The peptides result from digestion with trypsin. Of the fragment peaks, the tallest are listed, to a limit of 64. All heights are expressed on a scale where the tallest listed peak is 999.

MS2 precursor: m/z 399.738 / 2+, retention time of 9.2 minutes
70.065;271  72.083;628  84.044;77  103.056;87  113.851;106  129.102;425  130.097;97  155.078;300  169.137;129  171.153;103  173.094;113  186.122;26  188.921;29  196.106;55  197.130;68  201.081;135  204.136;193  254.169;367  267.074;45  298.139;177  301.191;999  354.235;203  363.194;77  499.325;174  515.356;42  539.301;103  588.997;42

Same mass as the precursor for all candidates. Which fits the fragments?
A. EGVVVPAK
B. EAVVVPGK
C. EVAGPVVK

B.

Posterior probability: 0.99
Peak labels:
- 70.065: imm. P
- 72.083: imm. V
- 84.044: imm. E-H2O
- 129.102: y(1)-H2O
- 155.078: internal-PG
- 169.137: internal-VP-CO
- 173.094: a(2)
- 186.122: y(2)-H2O
- 197.130: internal-VP
- 201.081: b(2)
- 204.136: y(2)
- 301.191: y(3)
- 499.325: y(5)